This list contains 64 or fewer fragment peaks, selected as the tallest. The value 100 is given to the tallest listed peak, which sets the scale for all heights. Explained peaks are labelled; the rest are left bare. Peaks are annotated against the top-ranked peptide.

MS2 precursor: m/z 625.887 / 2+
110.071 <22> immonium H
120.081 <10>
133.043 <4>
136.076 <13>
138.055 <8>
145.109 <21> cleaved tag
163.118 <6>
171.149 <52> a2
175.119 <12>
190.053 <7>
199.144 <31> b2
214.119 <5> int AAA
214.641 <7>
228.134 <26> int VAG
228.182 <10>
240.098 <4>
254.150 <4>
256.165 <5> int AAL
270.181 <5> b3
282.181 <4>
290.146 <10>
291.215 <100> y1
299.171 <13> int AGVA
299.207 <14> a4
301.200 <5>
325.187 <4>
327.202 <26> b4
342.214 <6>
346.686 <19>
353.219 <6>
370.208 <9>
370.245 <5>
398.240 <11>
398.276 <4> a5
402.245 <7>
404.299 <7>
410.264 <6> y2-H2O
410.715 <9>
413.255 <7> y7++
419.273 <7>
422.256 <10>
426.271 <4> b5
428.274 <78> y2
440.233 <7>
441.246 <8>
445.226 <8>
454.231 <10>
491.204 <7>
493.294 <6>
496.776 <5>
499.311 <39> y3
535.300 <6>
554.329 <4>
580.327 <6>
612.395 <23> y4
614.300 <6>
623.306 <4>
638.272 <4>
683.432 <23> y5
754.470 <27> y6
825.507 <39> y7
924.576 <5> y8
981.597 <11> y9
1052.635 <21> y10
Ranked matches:
1. VVAGVAAALAHK[iTRAQ4plex] (very high)
Mods: an iTRAQ 4-plex tag on K12
Formula: C54[13C]3H99N16[15N]O14
Monoisotopic mass: 1249.7628 Da
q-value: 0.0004

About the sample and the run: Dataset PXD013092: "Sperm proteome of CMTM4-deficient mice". The sample originates from Mus musculus. Conditions of this sample: material: sperm; itraq mix: Cmtm4 knockout and wild type. The sample was digested using trypsin. Analysis was carried out on Q Exactive.